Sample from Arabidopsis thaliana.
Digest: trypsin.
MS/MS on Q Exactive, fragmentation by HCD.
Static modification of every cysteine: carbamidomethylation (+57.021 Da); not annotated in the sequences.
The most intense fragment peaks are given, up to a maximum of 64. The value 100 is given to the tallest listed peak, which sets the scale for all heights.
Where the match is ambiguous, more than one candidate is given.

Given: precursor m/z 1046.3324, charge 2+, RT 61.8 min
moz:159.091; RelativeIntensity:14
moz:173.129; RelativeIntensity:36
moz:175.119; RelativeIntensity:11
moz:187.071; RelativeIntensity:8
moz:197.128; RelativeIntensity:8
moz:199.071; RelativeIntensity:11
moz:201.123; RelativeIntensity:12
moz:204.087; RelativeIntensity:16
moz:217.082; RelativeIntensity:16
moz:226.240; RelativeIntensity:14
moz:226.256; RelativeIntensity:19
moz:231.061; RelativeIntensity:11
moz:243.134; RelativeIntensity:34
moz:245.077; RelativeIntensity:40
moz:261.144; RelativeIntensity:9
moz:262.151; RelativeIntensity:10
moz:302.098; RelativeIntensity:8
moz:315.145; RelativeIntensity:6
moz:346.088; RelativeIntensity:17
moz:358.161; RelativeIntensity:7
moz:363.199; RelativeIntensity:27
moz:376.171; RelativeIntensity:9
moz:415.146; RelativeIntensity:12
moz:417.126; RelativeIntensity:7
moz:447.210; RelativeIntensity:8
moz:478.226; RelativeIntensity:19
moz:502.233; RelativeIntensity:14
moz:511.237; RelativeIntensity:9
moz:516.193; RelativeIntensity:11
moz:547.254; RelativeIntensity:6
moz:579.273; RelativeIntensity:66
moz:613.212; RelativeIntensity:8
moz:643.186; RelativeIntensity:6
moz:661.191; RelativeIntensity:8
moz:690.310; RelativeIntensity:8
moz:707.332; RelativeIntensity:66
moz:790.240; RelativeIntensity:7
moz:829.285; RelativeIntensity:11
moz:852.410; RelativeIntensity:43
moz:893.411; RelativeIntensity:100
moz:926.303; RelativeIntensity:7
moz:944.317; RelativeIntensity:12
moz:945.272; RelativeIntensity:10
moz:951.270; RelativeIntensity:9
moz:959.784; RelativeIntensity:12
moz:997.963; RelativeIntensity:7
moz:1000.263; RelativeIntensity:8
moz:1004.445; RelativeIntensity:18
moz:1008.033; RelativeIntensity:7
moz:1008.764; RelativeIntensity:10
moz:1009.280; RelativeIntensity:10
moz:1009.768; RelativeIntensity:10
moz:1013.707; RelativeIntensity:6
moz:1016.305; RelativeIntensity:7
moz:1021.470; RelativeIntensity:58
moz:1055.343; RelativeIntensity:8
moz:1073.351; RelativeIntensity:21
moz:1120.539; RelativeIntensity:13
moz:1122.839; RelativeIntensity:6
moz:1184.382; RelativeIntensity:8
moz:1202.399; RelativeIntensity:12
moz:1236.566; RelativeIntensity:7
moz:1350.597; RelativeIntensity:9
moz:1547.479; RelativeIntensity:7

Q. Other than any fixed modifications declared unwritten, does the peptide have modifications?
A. Yes, as follows: cyclisation to pyroglutamate on the N-terminus and phosphorylation on S7.

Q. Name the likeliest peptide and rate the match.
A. [-17.0265]-QSSETDS[+79.9663]EDEEDDDADEL
P(correct): 95%

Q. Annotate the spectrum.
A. y2 +EL at 261.144, y3 +D at 376.171, y4 +A at 447.210, b2 +[-17.0265]-QS at 199.071, b4 +SE at 415.146, b5 +T at 516.193, y2-H2O at 243.134, y3-H2O at 358.161, b6-H2O at 613.212, b8-H3PO4 at 829.285, b9-H3PO4 at 944.317, b10-H3PO4 at 1073.351, b11-H3PO4 at 1202.399, b14-H3PO4 at 1547.479

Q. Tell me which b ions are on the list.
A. b2, b4 and b5.

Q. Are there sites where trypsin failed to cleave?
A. Zero.

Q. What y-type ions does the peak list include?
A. y2, y3 and y4.

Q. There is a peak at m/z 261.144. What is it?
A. Identity of m/z 261.144: y2 - the last 2 residues (EL), charge 1+.